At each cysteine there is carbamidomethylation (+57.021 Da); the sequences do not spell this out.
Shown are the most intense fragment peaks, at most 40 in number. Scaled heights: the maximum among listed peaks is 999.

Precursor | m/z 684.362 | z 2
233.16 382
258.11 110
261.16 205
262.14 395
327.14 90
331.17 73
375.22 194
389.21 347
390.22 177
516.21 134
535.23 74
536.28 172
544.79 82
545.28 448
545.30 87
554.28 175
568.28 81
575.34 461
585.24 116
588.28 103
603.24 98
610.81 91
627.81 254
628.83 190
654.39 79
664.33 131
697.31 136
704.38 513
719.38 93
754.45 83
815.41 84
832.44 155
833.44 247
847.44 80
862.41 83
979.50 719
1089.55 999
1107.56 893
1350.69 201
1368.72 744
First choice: LFQFQESLIDK 99%
Molecular formula: C64H98N14O19
Share of listed intensity explained: 69%
Backbone bonds with an ion: 8 of 10
Protein: Transcriptional regulatory protein RCO1 (RCO1, Q04779)
Position in protein: 566-576
Species: Saccharomyces cerevisiae
Order taken from the database: S7-L8, D10-K11
Annotated peaks: a2 at 233.16, internal-QE at 258.11, b2 at 261.16, y2 at 262.14, y3 at 375.22, b3 at 389.21, b4 at 536.28, y9-H2O(2+) at 545.28, y9(2+) at 554.28, y5 at 575.34, y10(2+) at 627.81, b5 at 664.33, y6 at 704.38, y7-NH3 at 815.41, y7 at 832.44, b7-H2O at 862.41, y8 at 979.50, b9-NH3 at 1089.55, y9 at 1107.56

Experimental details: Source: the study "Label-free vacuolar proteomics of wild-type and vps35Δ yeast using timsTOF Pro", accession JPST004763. The sample was sourced from Saccharomyces cerevisiae. The sample: strain: BY4741; material: isolated vacuoles; genotype: vps35 deletion; time: stationary phase. Proteolysis was carried out with trypsin. Acquisition was done on timsTOF Pro.